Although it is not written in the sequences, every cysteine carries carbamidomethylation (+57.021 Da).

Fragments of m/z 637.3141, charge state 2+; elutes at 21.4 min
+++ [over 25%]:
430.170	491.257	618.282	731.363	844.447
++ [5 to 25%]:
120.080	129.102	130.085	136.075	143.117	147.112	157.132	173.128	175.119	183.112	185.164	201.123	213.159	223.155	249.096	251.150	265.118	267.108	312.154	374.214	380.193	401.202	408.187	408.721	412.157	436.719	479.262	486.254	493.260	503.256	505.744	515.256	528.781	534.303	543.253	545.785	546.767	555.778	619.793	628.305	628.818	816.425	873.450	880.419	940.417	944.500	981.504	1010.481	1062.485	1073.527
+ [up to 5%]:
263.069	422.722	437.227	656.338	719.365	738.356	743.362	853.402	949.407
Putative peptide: YEHLLDEAQR [confident]
PTMs: none; Elemental formula: C55H84N16O19; Explained intensity: 63%; Cleavages seen: 8 of 9; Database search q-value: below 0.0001; Species: Caenorhabditis elegans
Fragment assignments: imm. Y at 136.075, y1 at 175.119, internal HL-CO at 223.155, internal EH-H2O at 249.096, internal HL at 251.150, a2 at 265.118, internal EH at 267.108, y3 at 374.214, internal EHL at 380.193, b3-H2O at 412.157, y7++ at 422.722, b3 at 430.170, internal HLLD at 479.262, y8++ at 491.257, y4 at 503.256, a4 at 515.256, b4 at 543.253, y9-H2O++ at 546.767, y9++ at 555.778, y5 at 618.282, precursor-H2O++ at 628.305, b5 at 656.338, y6 at 731.363, y7 at 844.447, y8 at 981.504

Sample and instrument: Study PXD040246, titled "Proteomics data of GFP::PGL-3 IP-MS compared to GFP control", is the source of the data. The sample was sourced from Caenorhabditis elegans. Proteolytic enzyme: trypsin. Run on Orbitrap Exploris 480, fragmented with HCD.